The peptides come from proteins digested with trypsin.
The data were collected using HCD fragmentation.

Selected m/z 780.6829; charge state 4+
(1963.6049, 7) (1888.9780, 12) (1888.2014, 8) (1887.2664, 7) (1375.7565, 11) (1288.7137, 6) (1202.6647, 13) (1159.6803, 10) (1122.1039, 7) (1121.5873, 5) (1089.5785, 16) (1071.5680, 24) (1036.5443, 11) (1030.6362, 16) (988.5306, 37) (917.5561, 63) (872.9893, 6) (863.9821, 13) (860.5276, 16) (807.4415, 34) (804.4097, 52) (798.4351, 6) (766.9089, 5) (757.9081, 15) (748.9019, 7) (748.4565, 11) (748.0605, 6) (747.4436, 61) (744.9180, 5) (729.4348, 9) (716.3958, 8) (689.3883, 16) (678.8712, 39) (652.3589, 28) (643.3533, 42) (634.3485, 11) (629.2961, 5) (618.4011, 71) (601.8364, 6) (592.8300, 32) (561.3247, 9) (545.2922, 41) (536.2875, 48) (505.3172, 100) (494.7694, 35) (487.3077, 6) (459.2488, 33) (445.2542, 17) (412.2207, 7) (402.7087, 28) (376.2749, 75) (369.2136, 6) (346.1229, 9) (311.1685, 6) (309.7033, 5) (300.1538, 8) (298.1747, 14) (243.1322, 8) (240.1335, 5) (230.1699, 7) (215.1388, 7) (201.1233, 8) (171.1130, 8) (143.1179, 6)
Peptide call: (+229.16)-AM(+15.99)LQDIATLTAGTVISEEIGLELEK(+229.16) (0.90)
Modified residues: a TMT 6/10/11-plex tag on the N-terminus, oxidation on M2 and a TMT 6/10/11-plex tag on K25
Formula: C131[13C]8H237N29[15N]2O46S
Theoretical neutral mass: 3118.7089 Da
Precursor mass error: -2.0 ppm
Bonds covered: 17 of 24
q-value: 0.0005
Order taken from the database: A1-L3, I6-A7, T10-V14
Annotation: [(143.12, "internal IG-CO"), (171.11, "internal IG"), (201.12, "internal TV"), (215.14, "internal TL"), (230.17, "whole tag"), (243.13, "internal EI"), (300.15, "internal DIA"), (309.70, "y3++"), (346.12, "internal SEE"), (376.27, "y1+"), (487.31, "y2-H2O+"), (505.32, "y2+"), (561.32, "b3+"), (618.40, "y3+"), (689.39, "b4+"), (729.43, "y4-H2O+"), (744.92, "y11++"), (747.44, "y4+"), (804.41, "b5+"), (860.53, "y5+"), (917.56, "y6+"), (988.53, "b7+"), (1030.64, "y7+"), (1071.57, "b8-H2O+"), (1089.58, "b8+"), (1159.68, "y8+"), (1202.66, "b9+"), (1288.71, "y9+"), (1375.76, "y10+")]